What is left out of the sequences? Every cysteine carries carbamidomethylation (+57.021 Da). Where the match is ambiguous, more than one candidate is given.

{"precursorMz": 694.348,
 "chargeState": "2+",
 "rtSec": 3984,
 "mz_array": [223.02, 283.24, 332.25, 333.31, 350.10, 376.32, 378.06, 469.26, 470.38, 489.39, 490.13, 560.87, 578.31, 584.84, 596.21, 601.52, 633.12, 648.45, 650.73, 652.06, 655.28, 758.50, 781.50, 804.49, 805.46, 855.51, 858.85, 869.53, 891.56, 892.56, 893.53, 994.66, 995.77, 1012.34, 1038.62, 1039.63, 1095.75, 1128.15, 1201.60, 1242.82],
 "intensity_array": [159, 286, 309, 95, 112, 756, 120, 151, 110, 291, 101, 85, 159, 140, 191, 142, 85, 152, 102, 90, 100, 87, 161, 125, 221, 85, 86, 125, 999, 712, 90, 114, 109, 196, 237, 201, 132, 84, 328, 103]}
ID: VSYFSEWITQK (99%)
Mods: none; Formula: C66H94N14O19; Monoisotopic mass: 1386.6820 Da; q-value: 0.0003; Neutral mass: 1386.681 Da; Order not fixed by the main ion series: V1-S2, E6-W7, T9-K11
Fragment annotation: {"891.56": "y7", "376.32": "y3", "892.56": "y7 M+1", "1201.60": "y9", "332.25": "b3-18", "489.39": "y4", "1038.62": "y8", "469.26": "a4", "601.52": "y9^2", "804.49": "y6", "350.10": "b3"}

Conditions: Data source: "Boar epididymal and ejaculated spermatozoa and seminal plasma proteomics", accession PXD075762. Sample organism: Sus scrofa domesticus. Sample conditions: strain: Pietrain; material: epididymal spermatozoa; health: mature fertile; fraction: gel band 16; extract: SDS extraction, SDS-PAGE in-gel tryptic digest. For digestion, trypsin was used. Instrument used: LTQ Orbitrap Velos. Fragmentation used: CID. Fragment masses are of low resolution, good to about 0.5 m/z.